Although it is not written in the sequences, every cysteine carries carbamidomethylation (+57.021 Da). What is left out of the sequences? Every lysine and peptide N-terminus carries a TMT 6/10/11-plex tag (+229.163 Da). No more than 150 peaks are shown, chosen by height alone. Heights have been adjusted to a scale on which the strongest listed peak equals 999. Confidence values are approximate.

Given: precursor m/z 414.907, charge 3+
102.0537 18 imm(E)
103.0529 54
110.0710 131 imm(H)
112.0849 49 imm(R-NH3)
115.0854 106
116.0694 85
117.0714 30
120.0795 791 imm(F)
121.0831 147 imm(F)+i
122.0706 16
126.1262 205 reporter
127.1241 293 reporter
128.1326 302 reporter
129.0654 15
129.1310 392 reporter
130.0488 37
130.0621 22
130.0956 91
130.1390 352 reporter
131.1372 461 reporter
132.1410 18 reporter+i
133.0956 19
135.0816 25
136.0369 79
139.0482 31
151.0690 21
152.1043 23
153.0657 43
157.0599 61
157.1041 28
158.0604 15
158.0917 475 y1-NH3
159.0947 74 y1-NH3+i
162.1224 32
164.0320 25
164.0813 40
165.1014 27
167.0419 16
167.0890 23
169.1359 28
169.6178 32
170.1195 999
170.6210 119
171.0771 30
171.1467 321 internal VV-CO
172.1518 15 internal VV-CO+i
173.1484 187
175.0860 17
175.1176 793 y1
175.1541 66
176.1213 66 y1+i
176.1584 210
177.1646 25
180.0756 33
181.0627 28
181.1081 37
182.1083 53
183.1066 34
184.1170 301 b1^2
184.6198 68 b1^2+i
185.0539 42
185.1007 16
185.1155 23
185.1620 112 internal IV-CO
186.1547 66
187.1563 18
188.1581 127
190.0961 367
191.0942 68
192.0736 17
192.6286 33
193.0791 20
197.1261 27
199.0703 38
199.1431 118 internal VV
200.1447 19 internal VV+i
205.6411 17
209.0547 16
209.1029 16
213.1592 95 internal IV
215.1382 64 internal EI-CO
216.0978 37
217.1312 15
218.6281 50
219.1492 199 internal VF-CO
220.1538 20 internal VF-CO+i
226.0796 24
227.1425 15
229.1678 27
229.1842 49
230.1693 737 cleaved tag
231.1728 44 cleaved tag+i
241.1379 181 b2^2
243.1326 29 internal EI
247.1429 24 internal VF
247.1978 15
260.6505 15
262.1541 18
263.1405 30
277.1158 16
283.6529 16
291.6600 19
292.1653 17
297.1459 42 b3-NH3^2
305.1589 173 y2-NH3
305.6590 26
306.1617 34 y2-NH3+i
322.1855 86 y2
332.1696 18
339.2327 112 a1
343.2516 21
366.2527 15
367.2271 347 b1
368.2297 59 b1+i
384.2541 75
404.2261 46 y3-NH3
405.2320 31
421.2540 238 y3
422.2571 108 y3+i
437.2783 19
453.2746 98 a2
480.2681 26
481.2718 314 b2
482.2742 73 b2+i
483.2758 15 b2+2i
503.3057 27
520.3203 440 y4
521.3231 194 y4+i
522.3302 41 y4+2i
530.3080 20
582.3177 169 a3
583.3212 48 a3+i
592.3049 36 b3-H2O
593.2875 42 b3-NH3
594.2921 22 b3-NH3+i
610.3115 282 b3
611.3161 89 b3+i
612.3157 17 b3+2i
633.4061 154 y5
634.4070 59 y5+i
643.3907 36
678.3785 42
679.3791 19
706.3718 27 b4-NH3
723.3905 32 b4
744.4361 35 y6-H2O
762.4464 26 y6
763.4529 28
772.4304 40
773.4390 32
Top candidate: HNEIVVFR, 99%
Molecular formula: C54[13C]4H92N15[15N]O14
Explained intensity: 69%
Bond coverage: 7 of 7
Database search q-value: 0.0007
Residues whose order the peaks leave open: none

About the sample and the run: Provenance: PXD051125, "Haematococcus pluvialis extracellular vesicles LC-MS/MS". Protein cleavage by trypsin.